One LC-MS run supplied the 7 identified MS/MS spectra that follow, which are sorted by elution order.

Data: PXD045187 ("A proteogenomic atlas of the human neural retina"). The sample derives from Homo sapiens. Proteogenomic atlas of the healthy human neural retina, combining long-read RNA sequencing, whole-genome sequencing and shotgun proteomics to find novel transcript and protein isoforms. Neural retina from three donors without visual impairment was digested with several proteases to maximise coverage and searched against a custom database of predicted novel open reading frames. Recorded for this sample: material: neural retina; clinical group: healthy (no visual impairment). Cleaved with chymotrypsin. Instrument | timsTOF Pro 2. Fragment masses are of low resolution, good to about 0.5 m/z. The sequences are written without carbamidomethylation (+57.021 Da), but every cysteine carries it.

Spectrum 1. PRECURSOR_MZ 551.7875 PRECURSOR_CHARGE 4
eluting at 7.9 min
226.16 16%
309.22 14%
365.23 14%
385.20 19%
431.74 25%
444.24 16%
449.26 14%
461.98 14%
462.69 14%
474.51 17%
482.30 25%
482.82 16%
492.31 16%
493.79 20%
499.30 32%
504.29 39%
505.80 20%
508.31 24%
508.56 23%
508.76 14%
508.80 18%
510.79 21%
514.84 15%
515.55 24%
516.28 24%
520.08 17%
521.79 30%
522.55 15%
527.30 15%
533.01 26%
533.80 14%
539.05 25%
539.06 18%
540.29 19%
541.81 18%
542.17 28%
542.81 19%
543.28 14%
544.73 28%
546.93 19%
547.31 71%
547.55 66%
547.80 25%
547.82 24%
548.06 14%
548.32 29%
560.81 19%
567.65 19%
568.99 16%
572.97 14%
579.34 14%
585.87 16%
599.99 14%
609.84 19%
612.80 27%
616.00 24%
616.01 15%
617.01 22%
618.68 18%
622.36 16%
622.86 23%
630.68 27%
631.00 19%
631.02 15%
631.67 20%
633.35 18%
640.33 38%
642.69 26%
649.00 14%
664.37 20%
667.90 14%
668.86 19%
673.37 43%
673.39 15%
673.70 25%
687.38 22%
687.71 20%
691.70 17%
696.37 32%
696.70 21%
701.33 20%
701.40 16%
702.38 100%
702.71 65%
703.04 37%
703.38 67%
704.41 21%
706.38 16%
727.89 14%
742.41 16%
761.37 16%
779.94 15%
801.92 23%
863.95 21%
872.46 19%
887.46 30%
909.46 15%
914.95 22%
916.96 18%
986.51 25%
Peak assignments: 444.24 -> b4, 504.29 -> y4, 547.31 -> p-H2O++++, 609.84 -> y10++, 633.35 -> y5, 673.37 -> y16+++ or y11++, 702.38 -> y17+++, 761.37 -> y6, 986.51 -> b8
Top candidate: VSKEREEKVKETQEDKLE (99%)

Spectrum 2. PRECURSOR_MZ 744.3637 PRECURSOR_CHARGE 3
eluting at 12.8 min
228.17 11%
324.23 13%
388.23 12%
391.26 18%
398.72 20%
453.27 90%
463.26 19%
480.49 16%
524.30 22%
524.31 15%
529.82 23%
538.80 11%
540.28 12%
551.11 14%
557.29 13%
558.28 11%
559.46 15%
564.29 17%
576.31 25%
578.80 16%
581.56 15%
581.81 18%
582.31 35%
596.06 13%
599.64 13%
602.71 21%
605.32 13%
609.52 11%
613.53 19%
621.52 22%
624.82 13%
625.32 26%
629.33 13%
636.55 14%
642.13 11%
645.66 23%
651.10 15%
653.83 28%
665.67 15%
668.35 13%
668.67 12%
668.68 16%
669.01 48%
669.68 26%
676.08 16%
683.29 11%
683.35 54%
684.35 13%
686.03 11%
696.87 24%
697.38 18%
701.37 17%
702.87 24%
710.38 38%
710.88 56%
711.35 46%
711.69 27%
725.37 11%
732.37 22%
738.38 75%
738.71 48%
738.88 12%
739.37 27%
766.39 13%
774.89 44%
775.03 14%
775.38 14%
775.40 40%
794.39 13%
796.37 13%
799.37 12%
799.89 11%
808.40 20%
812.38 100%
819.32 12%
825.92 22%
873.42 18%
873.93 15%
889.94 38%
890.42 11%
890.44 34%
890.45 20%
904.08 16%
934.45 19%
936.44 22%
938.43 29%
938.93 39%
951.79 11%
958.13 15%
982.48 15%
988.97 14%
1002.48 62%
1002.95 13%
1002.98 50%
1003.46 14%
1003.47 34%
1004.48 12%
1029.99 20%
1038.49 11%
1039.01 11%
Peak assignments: 228.17 -> b2, 453.27 -> y4, 578.80 -> y11++, 581.81 -> b10++, 582.31 -> y5, 625.32 -> b11++, 669.01 -> y18+++, 683.35 -> y6, 684.35 -> y6 isotope, 710.38 -> b13++, 738.38 -> p-H2O+++, 774.89 -> b14++, 808.40 -> y15++, 812.38 -> y7, 889.94 -> b16++, 938.43 -> y17++ or b17++, 982.48 -> y9, 988.97 -> b18++, 1002.48 -> y18++, 1038.49 -> b19++
Top candidate: VQKMETKTESSGIETEPTVH (99%)

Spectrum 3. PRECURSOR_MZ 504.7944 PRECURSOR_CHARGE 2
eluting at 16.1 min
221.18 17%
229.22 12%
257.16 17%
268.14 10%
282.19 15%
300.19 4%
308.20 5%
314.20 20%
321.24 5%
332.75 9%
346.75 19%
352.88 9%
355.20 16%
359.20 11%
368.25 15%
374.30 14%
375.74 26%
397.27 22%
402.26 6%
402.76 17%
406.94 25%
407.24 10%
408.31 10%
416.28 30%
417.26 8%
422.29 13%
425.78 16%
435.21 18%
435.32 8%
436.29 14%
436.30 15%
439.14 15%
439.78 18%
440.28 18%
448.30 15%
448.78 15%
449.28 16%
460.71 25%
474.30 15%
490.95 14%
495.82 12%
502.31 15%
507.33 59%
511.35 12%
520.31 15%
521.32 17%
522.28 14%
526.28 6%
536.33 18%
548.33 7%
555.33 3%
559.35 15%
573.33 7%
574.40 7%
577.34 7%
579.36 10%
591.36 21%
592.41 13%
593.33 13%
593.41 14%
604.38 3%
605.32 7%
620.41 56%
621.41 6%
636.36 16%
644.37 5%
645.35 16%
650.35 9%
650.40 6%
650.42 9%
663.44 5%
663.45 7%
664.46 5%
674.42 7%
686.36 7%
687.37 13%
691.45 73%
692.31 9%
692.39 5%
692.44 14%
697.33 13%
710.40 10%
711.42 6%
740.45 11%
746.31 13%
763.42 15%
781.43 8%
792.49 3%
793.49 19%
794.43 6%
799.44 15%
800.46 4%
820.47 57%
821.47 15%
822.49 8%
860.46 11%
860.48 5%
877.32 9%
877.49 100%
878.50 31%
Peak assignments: 282.19 -> b3-NH3, 300.19 -> y3-H2O, 408.31 -> a4, 436.30 -> b4, 495.82 -> p-H2O++, 502.31 -> y5, 507.33 -> b5, 555.33 -> y6-H2O, 573.33 -> y6, 620.41 -> b6, 621.41 -> b6 isotope, 663.45 -> a7, 674.42 -> b7-NH3, 691.45 -> b7, 692.31 -> b7 isotope, 710.40 -> y7, 763.42 -> y8-H2O, 781.43 -> y8, 792.49 -> a8, 820.47 -> b8, 821.47 -> b8 isotope, 860.46 -> b9-NH3, 877.49 -> b9, 878.50 -> b9 isotope
Top candidate: KVAHALAEGL (99%)

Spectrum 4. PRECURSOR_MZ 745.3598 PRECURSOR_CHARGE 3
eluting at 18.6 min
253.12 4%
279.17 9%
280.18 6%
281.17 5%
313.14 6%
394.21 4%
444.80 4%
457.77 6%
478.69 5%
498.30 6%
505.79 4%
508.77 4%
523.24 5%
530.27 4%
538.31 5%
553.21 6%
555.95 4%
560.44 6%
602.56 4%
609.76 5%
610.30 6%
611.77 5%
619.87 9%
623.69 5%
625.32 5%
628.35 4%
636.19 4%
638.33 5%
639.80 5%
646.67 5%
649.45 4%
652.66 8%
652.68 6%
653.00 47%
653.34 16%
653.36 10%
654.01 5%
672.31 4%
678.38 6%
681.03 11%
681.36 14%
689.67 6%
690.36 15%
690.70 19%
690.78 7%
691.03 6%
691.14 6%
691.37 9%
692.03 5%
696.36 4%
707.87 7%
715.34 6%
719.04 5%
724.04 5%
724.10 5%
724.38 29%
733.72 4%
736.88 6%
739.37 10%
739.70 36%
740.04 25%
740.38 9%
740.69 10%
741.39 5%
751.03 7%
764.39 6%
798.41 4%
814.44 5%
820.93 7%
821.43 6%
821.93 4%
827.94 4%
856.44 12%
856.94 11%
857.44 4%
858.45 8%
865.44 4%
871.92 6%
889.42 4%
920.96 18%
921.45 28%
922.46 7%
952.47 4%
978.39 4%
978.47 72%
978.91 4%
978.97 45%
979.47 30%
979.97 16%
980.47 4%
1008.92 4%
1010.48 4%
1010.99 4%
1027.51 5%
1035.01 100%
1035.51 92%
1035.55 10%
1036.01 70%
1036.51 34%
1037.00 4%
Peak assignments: 279.17 -> y2, 394.21 -> y3, 523.24 -> y4, 530.27 -> b5, 653.00 -> b17+++, 690.70 -> b18+++, 739.70 -> p-H2O+++, 856.44 -> b15++, 921.45 -> b16++, 978.47 -> b17++, 1035.01 -> b18++
Top candidate: TNDKARVEVERDNLAEDIM(+15.99) (99%)

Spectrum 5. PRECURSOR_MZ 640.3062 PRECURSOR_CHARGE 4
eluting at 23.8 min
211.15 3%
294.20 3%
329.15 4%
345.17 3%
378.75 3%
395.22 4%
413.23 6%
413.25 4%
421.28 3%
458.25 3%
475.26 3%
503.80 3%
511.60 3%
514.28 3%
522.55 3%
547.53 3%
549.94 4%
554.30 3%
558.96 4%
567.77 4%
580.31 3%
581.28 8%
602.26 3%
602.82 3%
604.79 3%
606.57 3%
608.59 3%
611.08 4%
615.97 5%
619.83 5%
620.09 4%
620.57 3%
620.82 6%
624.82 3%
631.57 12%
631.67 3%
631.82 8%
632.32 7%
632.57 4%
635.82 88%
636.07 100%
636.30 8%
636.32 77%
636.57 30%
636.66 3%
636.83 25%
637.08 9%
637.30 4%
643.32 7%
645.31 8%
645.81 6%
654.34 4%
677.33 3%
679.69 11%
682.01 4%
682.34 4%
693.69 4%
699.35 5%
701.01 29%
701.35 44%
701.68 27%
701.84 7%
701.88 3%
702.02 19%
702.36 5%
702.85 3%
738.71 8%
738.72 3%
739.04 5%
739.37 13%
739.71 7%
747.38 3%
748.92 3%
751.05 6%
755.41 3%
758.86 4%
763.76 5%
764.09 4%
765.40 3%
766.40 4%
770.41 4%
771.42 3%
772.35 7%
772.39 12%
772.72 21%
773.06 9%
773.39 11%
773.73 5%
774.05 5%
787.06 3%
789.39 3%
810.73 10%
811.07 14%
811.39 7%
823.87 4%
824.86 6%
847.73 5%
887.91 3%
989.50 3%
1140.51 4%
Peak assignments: 345.17 -> b3, 458.25 -> b4, 636.07 -> p-H2O++++, 643.32 -> y5, 645.31 -> y10++, 701.35 -> y17+++, 702.02 -> y11++, 772.39 -> y6, 772.72 -> y19+++, 811.07 -> y20+++
Top candidate: QDTIGRLQDEIQNM(+15.99)KEEMARH (95%)

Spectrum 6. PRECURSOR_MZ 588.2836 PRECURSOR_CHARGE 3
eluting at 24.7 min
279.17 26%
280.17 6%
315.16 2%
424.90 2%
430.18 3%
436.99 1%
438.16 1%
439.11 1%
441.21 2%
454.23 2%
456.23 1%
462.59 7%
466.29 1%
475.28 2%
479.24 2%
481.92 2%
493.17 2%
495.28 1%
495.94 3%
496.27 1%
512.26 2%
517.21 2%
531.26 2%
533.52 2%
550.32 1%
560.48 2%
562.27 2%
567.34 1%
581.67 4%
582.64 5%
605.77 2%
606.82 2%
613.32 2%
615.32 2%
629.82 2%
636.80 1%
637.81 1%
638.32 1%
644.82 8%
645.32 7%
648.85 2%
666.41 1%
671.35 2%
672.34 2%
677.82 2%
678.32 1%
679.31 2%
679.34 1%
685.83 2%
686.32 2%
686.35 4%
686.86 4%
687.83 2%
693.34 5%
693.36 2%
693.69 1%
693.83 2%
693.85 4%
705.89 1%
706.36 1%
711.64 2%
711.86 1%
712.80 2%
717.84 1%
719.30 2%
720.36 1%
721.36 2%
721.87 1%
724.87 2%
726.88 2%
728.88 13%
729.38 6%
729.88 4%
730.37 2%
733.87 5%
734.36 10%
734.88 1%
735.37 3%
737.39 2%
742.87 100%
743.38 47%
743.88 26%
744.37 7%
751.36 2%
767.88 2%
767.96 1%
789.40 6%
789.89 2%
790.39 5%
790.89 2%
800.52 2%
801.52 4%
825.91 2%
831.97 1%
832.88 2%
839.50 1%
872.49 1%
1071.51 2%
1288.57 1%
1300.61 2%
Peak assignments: 279.17 -> y2, 315.16 -> b3, 430.18 -> b4, 475.28 -> y4, 644.82 -> b12++, 686.35 -> b7-NH3, 693.34 -> b13++, 733.87 -> b14-H2O++, 742.87 -> b14++, 789.40 -> y14++
Top candidate: NAEDSEGKRGMIPVPY (99%)

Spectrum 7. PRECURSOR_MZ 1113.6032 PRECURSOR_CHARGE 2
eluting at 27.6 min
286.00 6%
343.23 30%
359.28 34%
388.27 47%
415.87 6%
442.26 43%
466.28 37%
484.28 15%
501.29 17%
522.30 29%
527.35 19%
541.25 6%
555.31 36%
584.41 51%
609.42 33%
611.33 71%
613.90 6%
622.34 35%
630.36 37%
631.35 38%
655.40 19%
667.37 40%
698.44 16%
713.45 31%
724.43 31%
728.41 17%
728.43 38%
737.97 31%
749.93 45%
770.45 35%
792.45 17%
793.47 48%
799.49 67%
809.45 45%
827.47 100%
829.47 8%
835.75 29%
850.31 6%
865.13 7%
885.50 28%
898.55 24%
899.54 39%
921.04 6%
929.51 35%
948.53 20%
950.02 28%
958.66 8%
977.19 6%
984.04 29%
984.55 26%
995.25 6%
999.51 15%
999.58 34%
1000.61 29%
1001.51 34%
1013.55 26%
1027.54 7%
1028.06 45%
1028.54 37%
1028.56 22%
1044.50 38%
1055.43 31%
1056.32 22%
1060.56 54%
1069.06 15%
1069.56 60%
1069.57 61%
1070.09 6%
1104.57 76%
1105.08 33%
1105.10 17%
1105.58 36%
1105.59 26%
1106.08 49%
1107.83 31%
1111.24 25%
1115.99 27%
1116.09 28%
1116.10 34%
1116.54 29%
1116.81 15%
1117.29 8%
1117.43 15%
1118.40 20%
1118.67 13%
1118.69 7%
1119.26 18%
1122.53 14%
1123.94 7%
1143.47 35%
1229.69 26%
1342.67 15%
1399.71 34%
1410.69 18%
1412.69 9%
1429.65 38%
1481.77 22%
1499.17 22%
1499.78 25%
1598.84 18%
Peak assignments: 359.28 -> y3, 388.27 -> b5, 484.28 -> b6-NH3, 501.29 -> b6, 584.41 -> y5, 611.33 -> b7-H2O, 698.44 -> y6, 728.43 -> b8, 749.93 -> y14++, 799.49 -> y7, 809.45 -> b9-H2O, 827.47 -> b9, 898.55 -> y8, 948.53 -> y18++, 984.04 -> y19++, 999.51 -> b11, 999.58 -> y9, 1028.06 -> y20++, 1069.06 -> b21++, 1104.57 -> p-H2O++, 1342.67 -> y12, 1399.71 -> y13, 1410.69 -> b15-NH3, 1481.77 -> y14-NH3
Top candidate: TASAGIQVVGDDLTVTNPKRIA (99%)